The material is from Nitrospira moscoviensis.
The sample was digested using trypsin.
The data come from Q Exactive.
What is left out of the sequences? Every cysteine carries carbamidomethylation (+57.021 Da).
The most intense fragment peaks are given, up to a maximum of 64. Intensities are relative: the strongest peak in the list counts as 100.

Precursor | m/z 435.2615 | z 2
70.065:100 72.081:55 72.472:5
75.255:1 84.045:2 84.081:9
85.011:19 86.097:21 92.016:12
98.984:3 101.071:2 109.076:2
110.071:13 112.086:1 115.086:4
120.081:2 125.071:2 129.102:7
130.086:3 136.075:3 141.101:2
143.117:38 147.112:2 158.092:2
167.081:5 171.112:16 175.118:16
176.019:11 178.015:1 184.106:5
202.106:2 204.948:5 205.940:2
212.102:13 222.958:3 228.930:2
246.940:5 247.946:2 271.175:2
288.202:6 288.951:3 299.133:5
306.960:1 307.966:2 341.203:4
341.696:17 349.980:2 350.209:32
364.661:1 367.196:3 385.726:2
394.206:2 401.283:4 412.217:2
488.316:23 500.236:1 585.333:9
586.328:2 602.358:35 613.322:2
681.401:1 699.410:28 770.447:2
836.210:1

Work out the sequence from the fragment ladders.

The neutral mass is 868.508 Da for the 2+ precursor at m/z 435.2615.

Starting from water plus a proton (19.018), the y series reads from the C-terminus:
y1 175.118: +156.100 = R
y2 288.202: +113.084 = L/I
y3 401.283: +113.081 = L/I
y4 488.316: +87.033 = S
y5 602.358: +114.042 = N
y6 699.410: +97.052 = P
y7 770.447: +71.037 = A
Spacing between the final y ion and MH+: 99.07 = V

Match: VAPNSLLR, calculated mass 868.513 Da. Telling L from I takes more than these masses.

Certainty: 0.99
Identified fragments:
70.065,immonium P
72.081,immonium V
143.117,a2
602.358,y5
350.209,y6(2+)
699.410,y6
488.316,y4
86.097,immonium L/I
341.696,y6-NH3(2+)
171.112,b2
175.118,y1
212.102,PN internal
585.333,y5-NH3
288.202,y2
299.133,PNS internal
184.106,PN-CO internal
401.283,y3
341.203,y6-H2O(2+)
158.092,y1-NH3
271.175,y2-NH3
385.726,y7(2+)
412.217,PNSL internal
770.447,y7
112.086,immonium R-NH3
681.401,y6-H2O